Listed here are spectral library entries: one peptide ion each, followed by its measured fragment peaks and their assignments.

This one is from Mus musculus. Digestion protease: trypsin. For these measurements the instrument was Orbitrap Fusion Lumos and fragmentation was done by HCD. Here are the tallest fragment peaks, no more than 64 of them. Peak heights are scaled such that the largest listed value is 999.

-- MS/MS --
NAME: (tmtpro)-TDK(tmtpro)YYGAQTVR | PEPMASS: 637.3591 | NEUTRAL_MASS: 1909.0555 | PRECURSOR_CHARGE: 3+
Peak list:
[136.076,76] "imm Y"
[175.119,506] "y1"
[178.263,335]
[230.171,269]
[232.178,103]
[305.215,158] "cleaved tag"
[323.225,64]
[404.282,70]
[406.263,61] "b1"
[437.215,106]
[451.320,97]
[521.289,198] "b2"
[558.832,147] "b4^2+"
[601.978,93]
[616.654,304]
[622.681,49]
[628.389,80]
[631.354,202] "y6"
[640.363,70] "b5^2+"
[668.876,166] "b6^2+"
[695.395,253] "y9^2+"
[704.395,143] "b7^2+"
[720.332,164]
[752.917,72]
[753.434,88]
[768.424,108] "b8^2+"
[786.421,52]
[794.416,108] "y7"
[796.938,53]
[809.941,89] "b9-H2O^2+"
[818.944,57] "b9^2+"
[823.902,49]
[837.418,54]
[840.953,178]
[845.910,192]
[855.463,56]
[866.464,58]
[866.961,79]
[867.462,101]
[868.460,109]
[875.012,212]
[875.465,816]
[876.970,999]
[890.974,69]
[957.481,81] "y8"
[1229.645,107]
[1232.660,95]
[1233.660,99]
[1235.658,54]
[1572.775,60]
[1577.813,50]
[1580.806,56]
[1583.805,53]
[1588.858,75]
[1589.793,264]
[1591.795,148]
[1593.805,142]
[1594.839,78]
[1595.816,334]
[1597.821,296]
[1601.827,169]
[1618.798,61]
[1623.814,58]
[1625.817,65]
Conf.: high, 99%

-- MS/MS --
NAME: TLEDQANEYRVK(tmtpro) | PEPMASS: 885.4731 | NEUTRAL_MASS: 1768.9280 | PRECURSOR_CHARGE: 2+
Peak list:
[123.988,40]
[174.131,24]
[178.053,62]
[178.255,46]
[178.265,100]
[187.145,106] "a2"
[187.789,21]
[210.025,395]
[215.139,44] "b2"
[230.170,103]
[250.347,22]
[260.350,22]
[305.215,83] "cleaved tag"
[321.209,30]
[323.225,160]
[347.890,20]
[350.777,20]
[368.813,22]
[377.793,21]
[425.238,41]
[451.321,55] "y1"
[457.215,23]
[464.251,56]
[465.235,41]
[466.264,175]
[467.248,30]
[471.491,22]
[495.247,23]
[514.233,76]
[547.213,73]
[550.390,25] "y2"
[563.183,72]
[581.192,102]
[582.259,68]
[606.260,125]
[656.239,38]
[656.369,130] "y8^2+"
[658.262,38]
[689.463,30] "y3-NH3"
[713.888,27] "y9^2+"
[759.368,21]
[828.200,21]
[834.947,39] "y11^2+"
[849.266,78]
[867.276,999]
[869.550,44] "y4"
[876.462,35] "precursor-H2O^2+"
[1112.641,33] "y6"
[1140.583,23]
[1153.605,38]
[1183.681,45] "y7"
[1220.553,29] "b10"
[1291.641,24]
[1311.736,25] "y8"
[1319.623,30] "b11"
[1337.627,33]
[1426.757,57] "y9"
[1567.786,30]
[1594.788,46]
[1609.803,96]
[1611.812,351]
[1613.817,59]
[1614.813,103]
[1639.822,27]
Conf.: high, 99%

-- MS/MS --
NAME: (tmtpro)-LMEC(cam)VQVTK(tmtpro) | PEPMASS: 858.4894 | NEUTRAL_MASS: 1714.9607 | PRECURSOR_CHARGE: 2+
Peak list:
[101.071,26] "imm Q"
[143.157,42]
[163.583,39]
[175.119,95]
[178.254,93]
[178.263,426]
[187.557,39]
[200.140,50]
[230.170,529]
[232.177,169]
[249.564,49]
[258.298,54]
[284.460,54]
[305.214,491] "cleaved tag"
[323.224,56]
[388.164,88] "C(cam)VQ internal"
[388.289,119]
[390.304,468] "a1"
[418.299,999] "b1"
[421.120,68] "MEC(cam) internal"
[423.741,58]
[451.320,659] "y1"
[521.347,64] "a2"
[549.340,554] "b2"
[552.368,752] "y2"
[650.388,129] "a3"
[651.437,380] "y3"
[678.382,638] "b3"
[747.406,109]
[762.466,115] "y4-NH3"
[779.496,344] "y4"
[810.417,206] "a4"
[838.413,815] "b4"
[846.473,156]
[849.479,68] "precursor-H2O^2+"
[878.561,206] "y5"
[909.487,196] "a5"
[937.480,438] "b5"
[954.505,123]
[1037.547,140] "a6"
[1038.600,213] "y6"
[1039.393,59]
[1065.540,949] "b6"
[1136.611,108] "a7"
[1164.605,505] "b7"
[1167.636,154] "y7"
[1247.641,69] "b8-H2O"
[1265.664,252] "b8"
[1298.675,309] "y8"
[1411.757,130]
[1555.836,450]
[1558.843,269]
[1559.840,282]
[1561.850,256]
Conf.: high, 99%

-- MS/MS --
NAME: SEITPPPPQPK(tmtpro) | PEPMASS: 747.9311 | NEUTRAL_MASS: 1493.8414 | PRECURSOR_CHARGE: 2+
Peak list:
[136.076,55]
[167.118,59] "PP-CO internal"
[175.119,70]
[178.255,54]
[178.264,180]
[187.145,34] "IT-CO internal"
[189.087,81] "a2"
[195.113,105] "PP internal"
[207.643,56]
[210.026,53]
[215.139,99] "IT internal"
[217.082,172] "b2"
[226.119,75] "PQ internal"
[230.171,65]
[287.659,47]
[290.081,30]
[305.215,82] "cleaved tag"
[316.790,32]
[318.124,77]
[323.172,68] "PPQ internal"
[323.225,273]
[330.166,51] "b3"
[344.916,32]
[387.247,85]
[414.279,73]
[425.241,104]
[431.215,54] "b4"
[435.772,999] "y5^2+"
[442.275,129]
[451.322,61] "y1"
[457.211,221]
[484.299,467] "y6^2+"
[489.185,67]
[494.566,36]
[498.212,54]
[500.570,137]
[500.904,81]
[501.235,35]
[514.232,58]
[517.277,35] "PPPPQ internal"
[532.825,848] "y7^2+"
[543.253,43]
[543.584,43]
[547.213,409]
[548.373,549] "y2"
[569.249,226]
[628.501,30]
[659.405,65] "y3-NH3"
[661.289,33]
[684.278,140]
[721.021,37]
[750.359,57]
[773.486,299] "y4"
[814.873,36]
[815.315,46]
[870.538,628] "y5"
[930.345,65]
[931.348,73]
[967.590,261] "y6"
[1060.395,39]
[1064.639,149] "y7"
[1175.530,33]
[1437.102,33]
[1468.762,33]
Conf.: high, 99%